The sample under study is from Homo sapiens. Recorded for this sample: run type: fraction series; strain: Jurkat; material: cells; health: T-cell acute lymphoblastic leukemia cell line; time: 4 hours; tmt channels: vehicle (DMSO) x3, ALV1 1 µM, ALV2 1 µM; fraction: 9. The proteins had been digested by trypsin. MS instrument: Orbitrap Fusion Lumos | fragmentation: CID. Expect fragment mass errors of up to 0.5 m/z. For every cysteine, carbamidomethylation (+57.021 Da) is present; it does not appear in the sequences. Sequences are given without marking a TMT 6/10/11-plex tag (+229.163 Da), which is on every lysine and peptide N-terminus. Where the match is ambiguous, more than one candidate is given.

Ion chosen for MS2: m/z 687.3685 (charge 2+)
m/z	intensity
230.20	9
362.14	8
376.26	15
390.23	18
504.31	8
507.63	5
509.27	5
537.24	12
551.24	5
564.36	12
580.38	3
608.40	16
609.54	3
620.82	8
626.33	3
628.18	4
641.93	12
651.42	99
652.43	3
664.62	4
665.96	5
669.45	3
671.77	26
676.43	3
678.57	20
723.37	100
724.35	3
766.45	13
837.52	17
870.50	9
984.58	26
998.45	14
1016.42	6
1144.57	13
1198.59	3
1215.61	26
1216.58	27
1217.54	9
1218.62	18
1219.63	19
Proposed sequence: CFADFQK
Conf.: 99%
Modifications: only the fixed ones; Chemical formula: C57[13C]8H98N12[15N]2O16S; Calculated monoisotopic mass: 1372.7215 Da; Cleavages seen: 6 of 6; Precursor neutral mass: 1372.722 Da
Fragment ions:
230.20	9	none
362.14	8	a1
376.26	15	y1
390.23	18	b1
504.31	8	y2
507.63	5	none
509.27	5	a2
537.24	12	b2
551.24	5	none
564.36	12	none
580.38	3	a3
608.40	16	b3
609.54	3	b3 isotope
620.82	8	none
626.33	3	none
628.18	4	none
641.93	12	none
651.42	99	y3
652.43	3	y3 isotope
664.62	4	none
665.96	5	none
669.45	3	none
671.77	26	none
676.43	3	none
678.57	20	prec-H2O++
723.37	100	b4
724.35	3	b4 isotope
766.45	13	y4
837.52	17	y5
870.50	9	b5
984.58	26	y6
998.45	14	b6
1016.42	6	none
1144.57	13	none
1198.59	3	none
1215.61	26	none
1216.58	27	none
1217.54	9	none
1218.62	18	none
1219.63	19	none